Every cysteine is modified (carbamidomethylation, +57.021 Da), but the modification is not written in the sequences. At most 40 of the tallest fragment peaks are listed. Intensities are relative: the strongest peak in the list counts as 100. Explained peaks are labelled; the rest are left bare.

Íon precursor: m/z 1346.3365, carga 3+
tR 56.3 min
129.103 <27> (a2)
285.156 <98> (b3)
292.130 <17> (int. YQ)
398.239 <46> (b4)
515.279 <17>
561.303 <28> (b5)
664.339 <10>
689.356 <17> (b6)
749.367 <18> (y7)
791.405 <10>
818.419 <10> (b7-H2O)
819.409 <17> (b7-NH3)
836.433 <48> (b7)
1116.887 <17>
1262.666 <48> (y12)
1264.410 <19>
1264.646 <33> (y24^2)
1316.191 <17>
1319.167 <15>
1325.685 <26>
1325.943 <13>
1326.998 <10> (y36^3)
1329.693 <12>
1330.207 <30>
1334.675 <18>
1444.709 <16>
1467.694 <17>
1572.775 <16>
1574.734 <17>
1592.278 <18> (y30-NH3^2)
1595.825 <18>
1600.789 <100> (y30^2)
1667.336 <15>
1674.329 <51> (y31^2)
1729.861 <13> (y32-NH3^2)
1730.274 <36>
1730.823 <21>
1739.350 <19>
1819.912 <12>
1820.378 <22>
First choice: GVQIYQFPTDEETVAEINATMSVHLPFAVVGSTEEVK via the M+1 peak [60%]
Observed mass: 4035.988 Da (M+1 peak)

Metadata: Taxon: Homo sapiens. The experiment used HCD for fragmentation.